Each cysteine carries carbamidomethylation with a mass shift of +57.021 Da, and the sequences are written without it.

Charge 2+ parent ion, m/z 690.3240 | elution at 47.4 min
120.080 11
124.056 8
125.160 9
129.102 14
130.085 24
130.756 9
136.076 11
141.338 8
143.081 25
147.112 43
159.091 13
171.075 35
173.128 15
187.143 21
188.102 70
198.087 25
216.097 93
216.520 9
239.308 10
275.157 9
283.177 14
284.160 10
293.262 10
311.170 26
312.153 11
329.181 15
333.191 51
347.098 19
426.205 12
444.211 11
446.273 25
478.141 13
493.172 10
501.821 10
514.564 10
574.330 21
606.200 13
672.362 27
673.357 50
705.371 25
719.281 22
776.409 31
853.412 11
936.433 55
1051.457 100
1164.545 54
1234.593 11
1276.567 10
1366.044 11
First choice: NTLDCAMQIWK
Estimated probability: 99%
Elemental formula: C59H94N16O18S2
Calculated monoisotopic mass: 1378.6373 Da
Mass error: -2.8 ppm
Intensity explained: 64%
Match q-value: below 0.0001
From protein: Putative tricarboxylate transport protein, mitochondrial (K11H3.3, P34519)
Position in protein: 258-268
Measured neutral mass: 1378.633 Da
Ions assigned:
120.080 11 n/a
124.056 8 n/a
125.160 9 n/a
129.102 14 y1-H2O
130.085 24 y1-NH3
130.756 9 n/a
136.076 11 n/a
141.338 8 n/a
143.081 25 n/a
147.112 43 y1
159.091 13 Imm-W
171.075 35 n/a
173.128 15 n/a
187.143 21 n/a
188.102 70 a2
198.087 25 b2-H2O
216.097 93 b2
216.520 9 n/a
239.308 10 n/a
275.157 9 n/a
283.177 14 n/a
284.160 10 n/a
293.262 10 n/a
311.170 26 b3-H2O
312.153 11 b3-NH3
329.181 15 b3
333.191 51 y2
347.098 19 int DCA
426.205 12 n/a
444.211 11 b4
446.273 25 y3
478.141 13 int DCAM
493.172 10 n/a
501.821 10 n/a
514.564 10 n/a
574.330 21 y4
606.200 13 n/a
672.362 27 n/a
673.357 50 n/a
705.371 25 y5
719.281 22 n/a
776.409 31 y6
853.412 11 n/a
936.433 55 y7
1051.457 100 y8
1164.545 54 y9
1234.593 11 n/a
1276.567 10 n/a
1366.044 11 n/a

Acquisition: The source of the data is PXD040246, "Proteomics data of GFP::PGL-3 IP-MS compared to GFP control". The sample comes from Caenorhabditis elegans. Experimental condition: material: embryos; treatment: heat stress (26 °C); extract: GFP-Trap immunoprecipitation. Digestion was done with trypsin. Fragmentation by HCD; spectra measured on Orbitrap Exploris 480.